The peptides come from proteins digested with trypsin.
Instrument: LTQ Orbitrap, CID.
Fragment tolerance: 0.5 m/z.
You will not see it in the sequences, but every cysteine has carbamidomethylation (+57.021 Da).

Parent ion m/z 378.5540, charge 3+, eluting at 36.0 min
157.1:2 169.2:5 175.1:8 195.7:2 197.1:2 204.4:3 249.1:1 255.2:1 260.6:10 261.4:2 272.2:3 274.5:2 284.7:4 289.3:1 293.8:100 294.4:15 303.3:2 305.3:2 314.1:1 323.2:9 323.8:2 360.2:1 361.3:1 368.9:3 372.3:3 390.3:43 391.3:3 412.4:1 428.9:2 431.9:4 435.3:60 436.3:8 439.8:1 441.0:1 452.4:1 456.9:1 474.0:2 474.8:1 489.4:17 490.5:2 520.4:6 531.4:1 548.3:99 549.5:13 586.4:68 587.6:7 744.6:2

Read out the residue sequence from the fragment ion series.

Given a precursor m/z of 378.5540 and a charge of 3+, the neutral mass equals 1132.640 Da.

y ladder (C-terminus first), start = water + proton (19.018):
y1 175.1: +156.1 = R
y2 303.3: +128.2 = K/Q
y3 390.3: +87.0 = S
y4 489.4: +99.1 = V
y5 586.4: +97.0 = P
From the last y ion up to MH+: 547.2 = a gap, left open

b ladder (N-terminus first), start = proton (1.007):
b2 272.2: +271.2 = a gap consistent with D + R
b3 435.3: +163.1 = Y
b4 548.3: +113.0 = L/I

Partial sequence: {271.2}YLPVS(K/Q)R. Leu and Ile weigh the same, so both are written L.

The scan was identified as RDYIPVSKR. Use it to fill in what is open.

271.2 Da is RD, whose residues add up to 271.128.
Whole peptide: calculated 1132.635 Da, measured 1132.640.

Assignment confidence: confident
Annotated peaks:
y1	175.1
y3^2	195.7
b2	272.2
y5-18^2	284.7
y5^2	293.8
y2	303.3
b5^2	323.2
y3-18	372.3
y3	390.3
y3 isotope	391.3
y7^2	431.9
b3	435.3
b3 isotope	436.3
y4	489.4
y4 isotope	490.5
b4	548.3
b4 isotope	549.5
y5	586.4
y5 isotope	587.6